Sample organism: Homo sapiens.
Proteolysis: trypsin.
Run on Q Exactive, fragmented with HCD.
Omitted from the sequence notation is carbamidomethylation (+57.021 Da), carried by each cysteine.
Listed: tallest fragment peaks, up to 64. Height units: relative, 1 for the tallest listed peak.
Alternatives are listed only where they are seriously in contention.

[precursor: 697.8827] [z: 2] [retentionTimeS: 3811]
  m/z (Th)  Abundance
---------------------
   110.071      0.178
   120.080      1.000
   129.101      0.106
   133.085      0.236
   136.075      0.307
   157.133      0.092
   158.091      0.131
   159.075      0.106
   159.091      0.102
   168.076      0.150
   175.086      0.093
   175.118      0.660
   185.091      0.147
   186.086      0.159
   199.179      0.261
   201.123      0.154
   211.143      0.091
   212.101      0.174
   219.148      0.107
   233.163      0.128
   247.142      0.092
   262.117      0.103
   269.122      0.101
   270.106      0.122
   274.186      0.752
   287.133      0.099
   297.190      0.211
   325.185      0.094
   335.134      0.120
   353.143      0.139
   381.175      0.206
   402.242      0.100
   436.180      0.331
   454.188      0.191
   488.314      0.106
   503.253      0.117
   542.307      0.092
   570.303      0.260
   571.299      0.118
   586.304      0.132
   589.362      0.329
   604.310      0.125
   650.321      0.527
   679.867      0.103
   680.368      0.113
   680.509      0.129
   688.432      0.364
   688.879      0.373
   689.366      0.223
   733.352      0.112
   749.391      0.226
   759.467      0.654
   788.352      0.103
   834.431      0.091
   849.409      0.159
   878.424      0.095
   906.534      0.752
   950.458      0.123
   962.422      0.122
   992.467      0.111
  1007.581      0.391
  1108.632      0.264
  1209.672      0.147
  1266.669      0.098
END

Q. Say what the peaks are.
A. 175.118 y1, 488.314 y4, 589.362 y5, 688.432 y6, 759.467 y7, 906.534 y8, 1007.581 y9, 1108.632 y10, 1209.672 y11, 186.086 b2, 287.133 b3, 168.076 b2-18, 269.122 b3-18, 270.106 b3-17, 158.091 a2, 688.879 parent-18^2, 689.366 parent-17^2, 159.075 int. GT, 201.123 int. VT, 120.080 imm. F

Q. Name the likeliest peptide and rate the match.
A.
1) QGTTTFAVTSILR - 0.99

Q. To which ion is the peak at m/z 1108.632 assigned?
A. Peak m/z 1108.632 -> y10: the last 10 residues (TTFAVTSILR), charge 1+.

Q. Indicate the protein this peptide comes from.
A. Immunoglobulin heavy constant alpha 1 (IGHA1, P01876), residues 287 to 299.

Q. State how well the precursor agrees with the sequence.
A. m/z (calc) = 697.8855; error = -4.1 ppm.